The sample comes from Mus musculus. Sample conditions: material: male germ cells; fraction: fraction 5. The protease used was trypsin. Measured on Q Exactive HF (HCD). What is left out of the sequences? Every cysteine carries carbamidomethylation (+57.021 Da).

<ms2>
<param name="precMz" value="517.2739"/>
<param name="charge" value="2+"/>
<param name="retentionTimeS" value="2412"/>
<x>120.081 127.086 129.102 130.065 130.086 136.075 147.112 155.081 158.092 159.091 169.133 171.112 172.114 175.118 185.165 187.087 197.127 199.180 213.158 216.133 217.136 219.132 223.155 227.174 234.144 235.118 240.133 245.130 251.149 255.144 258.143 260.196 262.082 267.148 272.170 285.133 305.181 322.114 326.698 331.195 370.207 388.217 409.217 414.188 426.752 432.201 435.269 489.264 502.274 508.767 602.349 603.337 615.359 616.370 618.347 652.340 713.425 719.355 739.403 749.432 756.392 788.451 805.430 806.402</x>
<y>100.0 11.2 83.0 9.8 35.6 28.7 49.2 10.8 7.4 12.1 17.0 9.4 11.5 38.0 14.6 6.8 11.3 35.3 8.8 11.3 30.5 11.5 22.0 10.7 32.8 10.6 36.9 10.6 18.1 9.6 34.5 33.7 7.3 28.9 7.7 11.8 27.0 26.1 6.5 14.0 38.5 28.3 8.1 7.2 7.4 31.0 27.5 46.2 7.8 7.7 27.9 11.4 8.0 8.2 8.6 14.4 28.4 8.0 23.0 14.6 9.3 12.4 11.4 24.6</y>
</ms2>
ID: FFHITGPSK
Confidence: firm, 99%
Modified residues: none
Elemental formula: C50H72N12O12
Intensity explained: 43%
Backbone bonds with an ion: 7 of 8
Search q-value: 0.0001
Protein match: Nucleolar pre-ribosomal-associated protein 1 (Urb1, Q571H0)
Location: 1307-1315
Taxon: Mus musculus
Measured neutral mass: 1032.533 Da
Order not fixed by the main ion series: none
Assignments: {"147.11": "y1", "234.14": "y2", "331.20": "y3", "388.22": "y4", "489.26": "y5", "602.35": "y6", "739.40": "y7", "370.21": "y7^2", "432.20": "b3", "129.10": "y1-H2O", "130.09": "y1-NH3", "216.13": "y2-H2O", "414.19": "b3-H2O", "267.15": "a2", "409.22": "HITG internal", "120.08": "imm F"}